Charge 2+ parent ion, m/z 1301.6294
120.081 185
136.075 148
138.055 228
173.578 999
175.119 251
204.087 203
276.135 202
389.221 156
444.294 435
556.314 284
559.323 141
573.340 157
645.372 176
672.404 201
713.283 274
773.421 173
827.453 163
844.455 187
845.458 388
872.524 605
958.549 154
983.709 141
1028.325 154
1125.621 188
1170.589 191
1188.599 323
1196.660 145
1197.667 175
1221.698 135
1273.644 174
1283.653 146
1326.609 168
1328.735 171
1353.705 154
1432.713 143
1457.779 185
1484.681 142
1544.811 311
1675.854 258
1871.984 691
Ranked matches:
1) EEGSEQAPVMSEDELVSIIDGVLR [90%]
Mods: none; Calculated monoisotopic mass: 2601.2480 Da; Bond coverage: 10 of 23; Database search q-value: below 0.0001; Species: Mus musculus; Residues the ladder does not order: E1-A7, P8-V9, D13-V16, S17-I18, G21-L23
Identified fragments:
- y1, 175.119
- y4, 444.294
- y5, 559.323
- y6, 672.404
- y8, 872.524
- y12, 1328.735
- y13, 1457.779
- y14, 1544.811
- y15, 1675.854
- y17, 1871.984
- b7-H2O, 713.283

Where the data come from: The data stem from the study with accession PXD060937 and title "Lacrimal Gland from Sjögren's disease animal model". Sample source (organism): Mus musculus. Lacrimal glands lysed in 8 M urea buffer, sonicated; 200 µg protein digested with trypsin/Lys-C on S-Trap; nanoLC (C18, 120 min gradient) on Orbitrap Fusion, DDA top-20 HCD, label-free quantitation. Sample conditions: material: lacrimal gland; strain: NOR/LtJ (NOD-derived); health: Sjögren's disease model (dry eye); time: 38 weeks of age; extract: urea lysate, S-Trap tryptic digest. The digestion used trypsin. The measurements used Orbitrap Fusion ETD as the mass spectrometer and HCD for fragmentation.